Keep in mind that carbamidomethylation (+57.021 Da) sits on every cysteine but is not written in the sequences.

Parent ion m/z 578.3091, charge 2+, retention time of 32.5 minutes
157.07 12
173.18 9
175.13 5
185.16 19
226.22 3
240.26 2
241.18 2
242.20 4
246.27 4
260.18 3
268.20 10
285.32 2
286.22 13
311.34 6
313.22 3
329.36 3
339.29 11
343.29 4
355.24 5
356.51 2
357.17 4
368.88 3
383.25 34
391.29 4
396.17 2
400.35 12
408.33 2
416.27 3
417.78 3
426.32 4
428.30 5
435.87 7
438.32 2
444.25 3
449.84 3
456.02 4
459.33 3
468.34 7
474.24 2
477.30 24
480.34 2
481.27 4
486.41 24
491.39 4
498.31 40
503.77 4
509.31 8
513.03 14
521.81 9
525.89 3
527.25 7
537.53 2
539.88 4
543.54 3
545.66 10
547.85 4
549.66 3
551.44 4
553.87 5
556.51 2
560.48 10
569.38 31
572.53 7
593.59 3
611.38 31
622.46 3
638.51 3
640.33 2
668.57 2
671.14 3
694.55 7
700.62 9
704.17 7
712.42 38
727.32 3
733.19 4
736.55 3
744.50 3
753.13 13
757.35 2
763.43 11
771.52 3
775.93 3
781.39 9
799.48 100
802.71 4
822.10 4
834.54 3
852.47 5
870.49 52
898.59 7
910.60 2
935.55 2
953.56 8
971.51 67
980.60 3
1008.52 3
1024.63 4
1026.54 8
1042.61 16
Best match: LATASTIDHAR 99%
Mods: none
Elemental formula: C48H82N16O17
Error: -0.6 ppm
Matched intensity: 68%
From protein: Myelin basic protein (MBP, A0ABM5GB13)
Protein positions: 149-159
Neutral mass: 1154.604 Da
Explained peaks:
y_1	175.13
y_2	246.27
y_3	383.25
y_4	498.31
y_5	611.38
y_6	712.42
y_7	799.48
y_7++	400.35
y_8	870.49
y_9	971.51
y_9++	486.41
y_10	1042.61
y_10++	521.81
b_2	185.16
b_3	286.22
b_4	357.17
b_5	444.25
b_9	910.60
y_4-NH3	481.27
y_7-H2O	781.39
y_8-H2O	852.47
y_9-H2O++	477.30
y_10-H2O	1024.63
y_10-H2O++	513.03
b_3-H2O	268.20
b_4-H2O	339.29
b_5-H2O	426.32
b_6-H2O	527.25
b_7-H2O	640.33
a_4	329.36
y_1-H2O or a_2	157.07
prec-H2O++	569.38

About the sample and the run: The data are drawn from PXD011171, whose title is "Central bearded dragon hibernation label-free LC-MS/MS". Sample organism: Pogona vitticeps. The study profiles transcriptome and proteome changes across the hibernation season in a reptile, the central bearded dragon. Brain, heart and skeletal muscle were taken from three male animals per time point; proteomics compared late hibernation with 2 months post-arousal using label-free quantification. Proteins were subjected to digestion with trypsin. Instrument of acquisition: Orbitrap Fusion Lumos. The fragment scans are low resolution (about ±0.5 m/z).